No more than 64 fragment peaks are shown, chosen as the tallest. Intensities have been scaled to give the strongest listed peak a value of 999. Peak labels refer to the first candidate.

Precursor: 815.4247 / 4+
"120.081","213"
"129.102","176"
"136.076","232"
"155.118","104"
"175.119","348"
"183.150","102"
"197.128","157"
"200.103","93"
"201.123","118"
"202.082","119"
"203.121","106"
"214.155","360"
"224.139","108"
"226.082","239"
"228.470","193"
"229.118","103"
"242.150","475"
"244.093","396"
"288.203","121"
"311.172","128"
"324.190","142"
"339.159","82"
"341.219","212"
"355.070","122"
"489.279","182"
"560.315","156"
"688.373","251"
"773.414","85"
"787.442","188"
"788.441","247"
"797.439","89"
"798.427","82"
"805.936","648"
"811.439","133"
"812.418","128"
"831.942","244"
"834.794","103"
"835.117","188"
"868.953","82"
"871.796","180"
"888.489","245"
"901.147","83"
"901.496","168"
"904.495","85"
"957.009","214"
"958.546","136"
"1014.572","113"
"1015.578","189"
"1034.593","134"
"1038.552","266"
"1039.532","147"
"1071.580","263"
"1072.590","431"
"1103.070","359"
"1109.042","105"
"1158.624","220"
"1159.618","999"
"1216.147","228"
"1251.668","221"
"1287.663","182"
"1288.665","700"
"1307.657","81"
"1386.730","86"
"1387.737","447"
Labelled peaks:
175.119: y1 +R
788.441: y12++
831.942: y13++ +S
888.489: y14++ +L
957.009: y15++ +H
1038.552: y16++ +Y
1103.070: y17++ +E
1159.618: y18++ +L
773.414: y18+++
1216.147: y19++ +L
1251.668: y20++ +A
834.794: y20+++
901.147: y22+++ +AQ
244.093: b2 +EN
1109.042: b19++
226.082: b2-H2O
136.076: Imm-Y
Best candidate: ENISNAQALLEYHLSYLQEVEQLRLER 99%
Mods: none
Calculated mass: 3257.6681 Da
Error: +0.5 ppm
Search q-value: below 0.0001
Measured neutral mass: 3257.670 Da
Order not fixed by the main ion series: E1-N2, I3-N5, A6-Q7, Y16-E19, V20-E26

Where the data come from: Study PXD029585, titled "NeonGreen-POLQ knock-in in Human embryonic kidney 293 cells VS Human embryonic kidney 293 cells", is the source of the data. The biological source of the sample is Homo sapiens. Sample details: strain: HEK-293T; material: nuclear extract; extract: mNeonGreen-Trap immunoprecipitation. Proteolysis was carried out with trypsin. The fragmentation method was HCD, and the measurements were made on Orbitrap Exploris 480.